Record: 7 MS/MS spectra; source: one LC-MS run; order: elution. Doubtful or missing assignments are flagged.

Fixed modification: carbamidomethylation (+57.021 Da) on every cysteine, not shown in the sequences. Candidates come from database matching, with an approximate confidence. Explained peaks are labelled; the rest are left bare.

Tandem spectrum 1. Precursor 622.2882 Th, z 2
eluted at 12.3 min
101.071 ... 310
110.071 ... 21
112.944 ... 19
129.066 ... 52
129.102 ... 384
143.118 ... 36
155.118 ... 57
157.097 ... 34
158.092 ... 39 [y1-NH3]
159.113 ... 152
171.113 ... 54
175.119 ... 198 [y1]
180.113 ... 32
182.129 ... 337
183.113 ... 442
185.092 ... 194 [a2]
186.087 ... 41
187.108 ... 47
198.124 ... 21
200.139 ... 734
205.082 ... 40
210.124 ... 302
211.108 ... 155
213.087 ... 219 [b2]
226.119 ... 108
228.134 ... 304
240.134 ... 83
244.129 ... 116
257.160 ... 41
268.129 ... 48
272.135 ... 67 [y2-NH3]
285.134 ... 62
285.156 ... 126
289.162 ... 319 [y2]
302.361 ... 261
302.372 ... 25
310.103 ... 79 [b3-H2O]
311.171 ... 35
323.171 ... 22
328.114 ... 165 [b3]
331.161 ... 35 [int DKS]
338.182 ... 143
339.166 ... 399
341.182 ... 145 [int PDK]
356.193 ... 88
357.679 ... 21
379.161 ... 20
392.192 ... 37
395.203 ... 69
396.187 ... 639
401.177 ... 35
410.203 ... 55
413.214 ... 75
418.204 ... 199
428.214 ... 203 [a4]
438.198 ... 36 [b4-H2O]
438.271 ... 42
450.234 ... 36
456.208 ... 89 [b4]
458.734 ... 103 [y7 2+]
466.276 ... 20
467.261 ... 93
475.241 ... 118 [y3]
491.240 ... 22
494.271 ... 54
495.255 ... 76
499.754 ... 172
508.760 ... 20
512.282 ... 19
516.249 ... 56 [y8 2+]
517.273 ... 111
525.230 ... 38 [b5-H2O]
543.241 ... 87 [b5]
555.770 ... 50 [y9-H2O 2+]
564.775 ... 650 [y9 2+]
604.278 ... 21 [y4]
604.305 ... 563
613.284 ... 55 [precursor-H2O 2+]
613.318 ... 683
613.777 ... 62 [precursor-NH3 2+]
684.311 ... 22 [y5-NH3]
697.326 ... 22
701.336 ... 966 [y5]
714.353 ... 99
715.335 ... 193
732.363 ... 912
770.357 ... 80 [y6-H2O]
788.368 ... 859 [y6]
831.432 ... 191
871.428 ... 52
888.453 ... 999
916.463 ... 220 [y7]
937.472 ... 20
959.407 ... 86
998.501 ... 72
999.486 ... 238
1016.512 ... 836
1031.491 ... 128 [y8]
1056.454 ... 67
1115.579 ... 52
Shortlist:
- DPDKSPEWNR 99%

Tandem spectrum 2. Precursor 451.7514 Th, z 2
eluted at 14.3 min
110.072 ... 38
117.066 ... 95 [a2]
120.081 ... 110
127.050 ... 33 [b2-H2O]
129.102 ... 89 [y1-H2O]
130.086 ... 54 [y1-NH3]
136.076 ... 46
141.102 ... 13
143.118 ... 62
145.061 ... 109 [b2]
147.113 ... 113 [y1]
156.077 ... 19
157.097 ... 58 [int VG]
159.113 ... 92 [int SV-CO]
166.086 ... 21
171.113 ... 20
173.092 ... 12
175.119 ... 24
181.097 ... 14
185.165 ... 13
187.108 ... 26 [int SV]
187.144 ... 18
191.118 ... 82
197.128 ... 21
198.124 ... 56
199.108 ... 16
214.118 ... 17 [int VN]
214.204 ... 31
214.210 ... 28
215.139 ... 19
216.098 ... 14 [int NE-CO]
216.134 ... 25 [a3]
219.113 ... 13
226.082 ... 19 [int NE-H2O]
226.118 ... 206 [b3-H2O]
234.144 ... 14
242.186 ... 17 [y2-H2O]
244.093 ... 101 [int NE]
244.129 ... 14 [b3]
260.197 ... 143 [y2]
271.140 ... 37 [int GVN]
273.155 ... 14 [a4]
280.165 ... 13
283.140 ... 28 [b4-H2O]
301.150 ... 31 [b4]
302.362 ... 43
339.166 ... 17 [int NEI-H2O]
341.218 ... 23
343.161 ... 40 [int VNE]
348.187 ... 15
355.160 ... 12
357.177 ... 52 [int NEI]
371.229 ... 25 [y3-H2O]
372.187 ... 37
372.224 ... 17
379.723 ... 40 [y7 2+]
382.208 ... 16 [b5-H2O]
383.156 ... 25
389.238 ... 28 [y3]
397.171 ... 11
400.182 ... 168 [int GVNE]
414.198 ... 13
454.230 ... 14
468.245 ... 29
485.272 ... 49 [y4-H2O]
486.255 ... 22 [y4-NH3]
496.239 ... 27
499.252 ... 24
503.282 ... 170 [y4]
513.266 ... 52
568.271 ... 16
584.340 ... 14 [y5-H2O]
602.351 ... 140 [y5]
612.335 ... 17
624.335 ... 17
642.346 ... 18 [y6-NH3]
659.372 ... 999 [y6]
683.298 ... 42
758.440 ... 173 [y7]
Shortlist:
- GSVGVNEIK 99%

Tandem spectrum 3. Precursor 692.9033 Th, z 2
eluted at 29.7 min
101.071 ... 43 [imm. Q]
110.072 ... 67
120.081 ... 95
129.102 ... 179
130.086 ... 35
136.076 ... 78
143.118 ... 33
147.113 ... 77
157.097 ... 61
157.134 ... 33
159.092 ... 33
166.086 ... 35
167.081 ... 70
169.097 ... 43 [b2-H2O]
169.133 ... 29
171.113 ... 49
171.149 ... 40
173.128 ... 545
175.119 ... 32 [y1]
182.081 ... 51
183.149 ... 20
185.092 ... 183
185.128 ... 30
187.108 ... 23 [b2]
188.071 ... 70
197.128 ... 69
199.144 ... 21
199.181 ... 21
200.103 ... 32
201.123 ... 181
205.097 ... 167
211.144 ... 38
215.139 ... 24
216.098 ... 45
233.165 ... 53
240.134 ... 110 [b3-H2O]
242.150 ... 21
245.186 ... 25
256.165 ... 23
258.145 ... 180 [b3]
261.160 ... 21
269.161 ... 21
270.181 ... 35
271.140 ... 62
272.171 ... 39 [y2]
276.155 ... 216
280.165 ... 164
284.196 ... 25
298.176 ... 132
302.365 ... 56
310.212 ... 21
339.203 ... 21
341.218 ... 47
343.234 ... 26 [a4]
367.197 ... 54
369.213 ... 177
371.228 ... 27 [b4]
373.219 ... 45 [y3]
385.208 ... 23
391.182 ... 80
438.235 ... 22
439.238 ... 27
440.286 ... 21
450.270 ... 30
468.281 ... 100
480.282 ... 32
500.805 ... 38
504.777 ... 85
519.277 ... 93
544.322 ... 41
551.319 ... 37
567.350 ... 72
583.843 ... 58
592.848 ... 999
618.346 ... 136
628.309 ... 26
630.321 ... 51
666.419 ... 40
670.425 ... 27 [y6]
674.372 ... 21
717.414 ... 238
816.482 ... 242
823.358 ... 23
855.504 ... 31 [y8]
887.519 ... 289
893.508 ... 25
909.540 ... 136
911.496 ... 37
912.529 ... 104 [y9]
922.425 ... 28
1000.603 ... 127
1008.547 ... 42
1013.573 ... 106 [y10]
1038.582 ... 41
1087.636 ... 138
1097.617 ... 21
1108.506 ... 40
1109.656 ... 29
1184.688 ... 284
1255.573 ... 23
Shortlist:
- VSALTGGQALLTPR isolated at M+1 90%

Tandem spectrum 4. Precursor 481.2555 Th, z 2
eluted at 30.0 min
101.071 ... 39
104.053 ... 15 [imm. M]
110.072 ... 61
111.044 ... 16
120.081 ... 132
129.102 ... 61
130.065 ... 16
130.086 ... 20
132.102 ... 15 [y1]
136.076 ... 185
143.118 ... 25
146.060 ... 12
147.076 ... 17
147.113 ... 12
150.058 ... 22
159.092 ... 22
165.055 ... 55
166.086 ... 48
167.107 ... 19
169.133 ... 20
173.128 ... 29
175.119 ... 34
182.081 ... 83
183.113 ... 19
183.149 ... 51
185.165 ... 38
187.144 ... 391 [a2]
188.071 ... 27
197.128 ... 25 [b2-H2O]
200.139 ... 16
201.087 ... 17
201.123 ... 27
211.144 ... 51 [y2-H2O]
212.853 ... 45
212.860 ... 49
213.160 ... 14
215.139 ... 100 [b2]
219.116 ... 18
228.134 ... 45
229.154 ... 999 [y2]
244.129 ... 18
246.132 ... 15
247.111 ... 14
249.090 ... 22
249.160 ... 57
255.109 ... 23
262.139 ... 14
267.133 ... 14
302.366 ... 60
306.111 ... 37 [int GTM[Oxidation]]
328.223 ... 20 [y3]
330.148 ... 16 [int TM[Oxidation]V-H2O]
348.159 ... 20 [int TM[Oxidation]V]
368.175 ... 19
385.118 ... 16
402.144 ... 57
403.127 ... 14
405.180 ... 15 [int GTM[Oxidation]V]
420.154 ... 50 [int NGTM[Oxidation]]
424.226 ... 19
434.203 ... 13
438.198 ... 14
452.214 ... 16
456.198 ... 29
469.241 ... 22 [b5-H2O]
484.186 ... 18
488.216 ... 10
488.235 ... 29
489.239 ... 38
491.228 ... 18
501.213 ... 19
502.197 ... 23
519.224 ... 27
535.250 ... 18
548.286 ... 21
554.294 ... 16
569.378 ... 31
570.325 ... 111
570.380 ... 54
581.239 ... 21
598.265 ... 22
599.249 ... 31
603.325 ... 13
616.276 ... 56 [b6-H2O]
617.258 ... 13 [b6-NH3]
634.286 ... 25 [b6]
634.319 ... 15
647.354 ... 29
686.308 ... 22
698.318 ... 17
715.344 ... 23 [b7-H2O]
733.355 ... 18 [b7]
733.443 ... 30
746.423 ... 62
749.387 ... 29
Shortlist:
- TLNGTM[Oxidation]VPL 98%

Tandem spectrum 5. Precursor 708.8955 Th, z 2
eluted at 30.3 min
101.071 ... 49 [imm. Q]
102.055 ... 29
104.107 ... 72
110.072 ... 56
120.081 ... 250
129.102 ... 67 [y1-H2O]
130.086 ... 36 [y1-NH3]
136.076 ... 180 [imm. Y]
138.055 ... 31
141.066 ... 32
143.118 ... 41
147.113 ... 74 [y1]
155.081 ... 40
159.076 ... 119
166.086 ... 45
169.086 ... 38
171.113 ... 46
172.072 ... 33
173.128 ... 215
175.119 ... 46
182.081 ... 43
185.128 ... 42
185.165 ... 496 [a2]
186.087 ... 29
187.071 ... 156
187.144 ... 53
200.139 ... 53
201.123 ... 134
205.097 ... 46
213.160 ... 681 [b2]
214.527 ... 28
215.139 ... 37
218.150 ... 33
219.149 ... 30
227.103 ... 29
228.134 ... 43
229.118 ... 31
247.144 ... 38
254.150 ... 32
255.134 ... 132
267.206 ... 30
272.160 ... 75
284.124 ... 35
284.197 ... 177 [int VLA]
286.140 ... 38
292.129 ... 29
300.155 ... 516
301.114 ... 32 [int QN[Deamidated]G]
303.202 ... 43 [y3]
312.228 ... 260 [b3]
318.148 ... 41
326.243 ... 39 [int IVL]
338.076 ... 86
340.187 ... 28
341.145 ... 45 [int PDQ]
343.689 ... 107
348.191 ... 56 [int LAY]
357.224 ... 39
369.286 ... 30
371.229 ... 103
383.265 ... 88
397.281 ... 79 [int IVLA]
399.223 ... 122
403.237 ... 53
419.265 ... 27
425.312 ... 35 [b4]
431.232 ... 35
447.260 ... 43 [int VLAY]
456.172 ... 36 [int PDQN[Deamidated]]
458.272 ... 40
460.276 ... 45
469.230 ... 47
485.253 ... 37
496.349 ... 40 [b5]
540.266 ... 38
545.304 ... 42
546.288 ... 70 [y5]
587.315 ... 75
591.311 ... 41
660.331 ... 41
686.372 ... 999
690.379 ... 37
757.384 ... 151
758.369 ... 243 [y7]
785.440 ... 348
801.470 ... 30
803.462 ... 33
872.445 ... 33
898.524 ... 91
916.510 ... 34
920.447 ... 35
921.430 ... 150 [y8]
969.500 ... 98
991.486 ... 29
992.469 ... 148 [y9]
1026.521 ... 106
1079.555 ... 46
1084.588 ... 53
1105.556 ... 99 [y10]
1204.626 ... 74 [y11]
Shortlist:
- VIVLAYPDQN[Deamidated]GVK 60%
- VIVLAYPDQ[Deamidated]NGVK 15%

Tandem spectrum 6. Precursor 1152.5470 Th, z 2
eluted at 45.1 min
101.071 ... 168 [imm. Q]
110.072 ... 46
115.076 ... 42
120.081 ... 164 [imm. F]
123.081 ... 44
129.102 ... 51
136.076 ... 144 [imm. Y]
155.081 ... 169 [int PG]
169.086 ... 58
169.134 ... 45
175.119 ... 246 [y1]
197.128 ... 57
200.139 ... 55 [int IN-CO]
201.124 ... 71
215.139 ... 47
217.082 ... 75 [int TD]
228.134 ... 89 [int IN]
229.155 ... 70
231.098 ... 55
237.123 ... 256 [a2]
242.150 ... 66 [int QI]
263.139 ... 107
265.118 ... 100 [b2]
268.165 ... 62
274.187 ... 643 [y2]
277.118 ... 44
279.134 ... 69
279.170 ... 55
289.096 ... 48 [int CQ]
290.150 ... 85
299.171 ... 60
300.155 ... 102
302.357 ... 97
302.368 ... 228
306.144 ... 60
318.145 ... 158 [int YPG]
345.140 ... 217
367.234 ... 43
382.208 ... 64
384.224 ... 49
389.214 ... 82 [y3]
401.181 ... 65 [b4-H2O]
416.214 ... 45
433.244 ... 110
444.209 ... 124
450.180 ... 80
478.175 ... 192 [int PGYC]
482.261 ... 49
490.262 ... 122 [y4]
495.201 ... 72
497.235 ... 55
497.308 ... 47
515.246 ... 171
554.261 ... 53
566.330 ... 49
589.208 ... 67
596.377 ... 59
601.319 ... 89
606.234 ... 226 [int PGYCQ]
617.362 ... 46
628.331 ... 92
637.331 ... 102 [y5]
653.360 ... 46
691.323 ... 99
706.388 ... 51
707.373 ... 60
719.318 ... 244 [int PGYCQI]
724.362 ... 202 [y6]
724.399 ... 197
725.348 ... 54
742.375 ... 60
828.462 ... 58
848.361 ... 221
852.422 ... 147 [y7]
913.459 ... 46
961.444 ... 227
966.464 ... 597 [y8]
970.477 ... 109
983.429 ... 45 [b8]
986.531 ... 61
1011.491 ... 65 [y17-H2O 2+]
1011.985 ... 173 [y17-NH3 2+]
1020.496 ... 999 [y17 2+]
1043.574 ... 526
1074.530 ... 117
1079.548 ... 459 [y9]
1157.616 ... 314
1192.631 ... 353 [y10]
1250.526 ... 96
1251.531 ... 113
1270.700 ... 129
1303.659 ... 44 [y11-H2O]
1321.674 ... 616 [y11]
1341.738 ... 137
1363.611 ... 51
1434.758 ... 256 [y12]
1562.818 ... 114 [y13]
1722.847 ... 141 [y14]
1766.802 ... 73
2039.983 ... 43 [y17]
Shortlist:
- TYPGYCQIEIINQSFTDVR 90%

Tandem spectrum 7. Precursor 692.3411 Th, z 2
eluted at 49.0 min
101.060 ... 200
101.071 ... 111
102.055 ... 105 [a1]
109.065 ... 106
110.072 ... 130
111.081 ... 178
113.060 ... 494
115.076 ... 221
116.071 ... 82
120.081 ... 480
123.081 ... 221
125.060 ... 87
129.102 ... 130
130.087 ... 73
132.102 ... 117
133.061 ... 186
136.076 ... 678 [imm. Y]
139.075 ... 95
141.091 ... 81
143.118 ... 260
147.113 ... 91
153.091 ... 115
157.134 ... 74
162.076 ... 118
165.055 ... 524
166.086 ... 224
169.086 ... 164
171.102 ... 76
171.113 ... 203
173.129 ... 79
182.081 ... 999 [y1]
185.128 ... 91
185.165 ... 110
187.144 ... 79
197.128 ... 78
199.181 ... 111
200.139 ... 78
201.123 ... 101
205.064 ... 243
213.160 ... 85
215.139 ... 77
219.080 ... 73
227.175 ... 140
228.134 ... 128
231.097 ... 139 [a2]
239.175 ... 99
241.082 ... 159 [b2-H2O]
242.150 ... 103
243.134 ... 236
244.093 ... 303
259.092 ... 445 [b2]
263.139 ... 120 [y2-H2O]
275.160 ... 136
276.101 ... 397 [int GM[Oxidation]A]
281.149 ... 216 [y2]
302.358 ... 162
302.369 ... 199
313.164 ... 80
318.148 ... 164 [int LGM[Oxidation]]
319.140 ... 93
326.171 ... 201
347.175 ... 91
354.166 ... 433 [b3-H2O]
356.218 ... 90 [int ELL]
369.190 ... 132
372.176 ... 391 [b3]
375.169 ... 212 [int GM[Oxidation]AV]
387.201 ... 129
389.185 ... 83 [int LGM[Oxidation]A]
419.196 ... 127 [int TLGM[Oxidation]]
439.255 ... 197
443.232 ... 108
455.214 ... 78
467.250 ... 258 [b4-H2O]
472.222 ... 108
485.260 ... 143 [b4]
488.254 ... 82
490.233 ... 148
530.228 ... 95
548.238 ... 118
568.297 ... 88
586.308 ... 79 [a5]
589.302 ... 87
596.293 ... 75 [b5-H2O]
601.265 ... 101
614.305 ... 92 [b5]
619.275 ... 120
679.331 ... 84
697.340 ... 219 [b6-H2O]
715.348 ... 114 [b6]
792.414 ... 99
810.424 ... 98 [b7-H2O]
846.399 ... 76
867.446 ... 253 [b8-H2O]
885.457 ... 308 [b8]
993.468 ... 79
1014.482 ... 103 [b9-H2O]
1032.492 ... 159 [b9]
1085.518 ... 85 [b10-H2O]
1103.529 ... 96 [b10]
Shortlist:
- EELLETLGM[Oxidation]AVY 99%

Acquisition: The sample originates from Legionella pneumophila. The study asks how transmembrane-domain effectors of Legionella pneumophila are secreted by the type IVb (Dot/Icm) secretion system. Bacterial crude membranes were separated on a sucrose density gradient into 12 fractions, and fractions were analysed by in-gel digestion and LC-MS/MS to profile effector localisation. Some inner membrane samples were urea-extracted before analysis. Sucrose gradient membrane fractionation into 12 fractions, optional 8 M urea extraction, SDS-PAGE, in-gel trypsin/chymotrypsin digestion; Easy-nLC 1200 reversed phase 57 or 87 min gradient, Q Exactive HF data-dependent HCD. Cleaved with trypsin. The fragments were produced by HCD.